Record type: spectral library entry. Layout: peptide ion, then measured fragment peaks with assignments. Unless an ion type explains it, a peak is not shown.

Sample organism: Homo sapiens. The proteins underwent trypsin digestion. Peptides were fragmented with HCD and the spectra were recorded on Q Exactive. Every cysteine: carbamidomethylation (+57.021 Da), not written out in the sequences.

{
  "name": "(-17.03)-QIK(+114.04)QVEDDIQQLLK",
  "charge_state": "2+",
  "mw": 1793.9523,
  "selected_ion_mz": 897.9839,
  "data": [[101.072, 0.39, "imm Q"], [102.056, 0.12, "imm E"], [129.103, 0.99, "y1-H2O"], [130.087, 0.40, "y1-NH3"], [147.113, 0.72, "y1"], [197.129, 0.19, "a2"], [242.186, 0.10, "y2-H2O"], [260.197, 0.56, "y2"], [370.211, 0.17, "internal IQQ"], [373.282, 0.38, "y3"], [467.262, 1.00, "b3"], [470.273, 0.33, "internal K(+114.04)QV"], [484.288, 0.12, "internal IK(+114.04)Q"], [484.318, 0.10, "y4-NH3"], [501.340, 0.30, "y4"], [577.311, 0.10, "b4-H2O"], [578.294, 0.21, "b4-NH3"], [595.323, 0.29, "b4"], [612.376, 0.17, "y5-NH3"], [629.400, 0.31, "y5"], [666.394, 0.10, "a5"], [694.389, 0.26, "b5"], [742.485, 0.28, "y6"], [785.927, 0.14, "y12^2"], [857.514, 0.29, "y7"], [972.540, 0.48, "y8"], [1083.570, 0.12, "y9-H2O"], [1101.583, 0.96, "y9"], [1200.653, 0.71, "y10"], [1310.691, 0.10, "y11-H2O"], [1311.688, 0.28, "y11-NH3"], [1328.705, 0.29, "y11"]]
}
Confidence: 0.99

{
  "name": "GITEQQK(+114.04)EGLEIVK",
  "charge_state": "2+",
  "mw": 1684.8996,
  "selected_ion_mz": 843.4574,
  "data": [[101.072, 0.13, "imm Q"], [102.056, 0.05, "imm E"], [129.103, 0.44, "y1-H2O"], [130.087, 0.37, "y1-NH3"], [143.118, 0.83, "a2"], [147.113, 1.00, "y1"], [171.113, 0.63, "b2"], [187.072, 0.07, "internal EG"], [197.128, 0.04, "internal IT-H2O"], [203.103, 0.15, "internal TE-CO"], [213.087, 0.18, "internal TE-H2O"], [215.140, 0.07, "internal IT"], [228.171, 0.06, "y2-H2O"], [231.098, 0.47, "internal TE"], [240.098, 0.16, "internal EQ-H2O"], [243.134, 0.09, "internal LE"], [246.182, 0.74, "y2"], [254.150, 0.40, "b3-H2O"], [257.125, 0.15, "internal QQ"], [258.109, 0.06, "internal EQ"], [272.161, 0.37, "b3"], [300.156, 0.14, "internal EGL"], [341.146, 0.07, "internal TEQ-H2O"], [359.157, 0.20, "internal TEQ"], [359.266, 0.41, "y3"], [372.188, 0.09, "internal K(+114.04)E"], [373.209, 0.06, "a4"], [383.193, 0.30, "b4-H2O"], [401.205, 0.14, "b4"], [413.241, 0.07, "internal GLEI"], [429.199, 0.09, "internal EGLE"], [470.300, 0.05, "y4-H2O"], [487.217, 0.07, "internal TEQQ"], [488.310, 0.34, "y4"], [501.269, 0.04, "a5"], [511.251, 0.09, "b5-H2O"], [529.262, 0.06, "b5"], [542.293, 0.07, "internal K(+114.04)EGL"], [601.393, 0.08, "y5"], [634.359, 0.21, "y10-H2O^2"], [634.850, 0.27, "y10-NH3^2"], [639.313, 0.06, "b6-H2O"], [657.324, 0.09, "b6"], [658.416, 0.67, "y6"], [698.878, 0.08, "y11-H2O^2"], [758.407, 0.12, "y12^2"], [769.447, 0.07, "y7-H2O"], [787.459, 0.65, "y7"], [834.949, 0.08, "precursor-NH3^2"], [899.458, 0.07, "b7"], [1028.506, 0.06, "b8"], [1029.599, 0.47, "y8"], [1139.636, 0.08, "y9-H2O"], [1140.633, 0.21, "y9-NH3"], [1157.657, 0.22, "y9"], [1198.603, 0.05, "b10"], [1268.689, 0.17, "y10-NH3"], [1285.713, 0.17, "y10"], [1327.653, 0.06, "b11"], [1414.754, 0.09, "y11"], [1515.802, 0.05, "y12"]]
}
Confidence: 0.99